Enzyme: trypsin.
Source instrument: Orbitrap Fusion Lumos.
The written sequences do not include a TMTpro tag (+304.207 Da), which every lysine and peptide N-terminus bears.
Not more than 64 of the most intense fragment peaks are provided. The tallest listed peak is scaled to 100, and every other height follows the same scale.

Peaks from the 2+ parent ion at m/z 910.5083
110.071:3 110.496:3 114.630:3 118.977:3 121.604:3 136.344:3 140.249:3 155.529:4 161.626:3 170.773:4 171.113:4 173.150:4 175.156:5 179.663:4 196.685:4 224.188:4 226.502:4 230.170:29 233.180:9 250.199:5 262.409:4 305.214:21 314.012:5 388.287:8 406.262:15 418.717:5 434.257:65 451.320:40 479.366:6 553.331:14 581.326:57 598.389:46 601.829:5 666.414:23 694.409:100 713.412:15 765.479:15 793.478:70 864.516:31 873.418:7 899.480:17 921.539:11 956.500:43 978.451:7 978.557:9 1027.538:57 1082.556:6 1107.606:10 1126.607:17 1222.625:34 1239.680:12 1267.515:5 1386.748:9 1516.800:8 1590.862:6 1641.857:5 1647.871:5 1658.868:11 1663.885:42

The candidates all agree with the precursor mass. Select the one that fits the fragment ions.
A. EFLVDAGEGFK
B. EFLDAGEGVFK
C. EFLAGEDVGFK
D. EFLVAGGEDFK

Candidate D.

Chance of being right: 0.99
Fragment ions: internal-VA at 171.113, intact tag at 305.214, a1 at 406.262, b1 at 434.257, y1 at 451.320, a2 at 553.331, b2 at 581.326, y2 at 598.389, a3 at 666.414, b3 at 694.409, y3 at 713.412, a4 at 765.479, b4 at 793.478, b5 at 864.516, y5 at 899.480, b6 at 921.539, y6 at 956.500, b7 at 978.557, y7 at 1027.538, b8 at 1107.606, y8 at 1126.607, b9 at 1222.625, y9 at 1239.680, y10 at 1386.748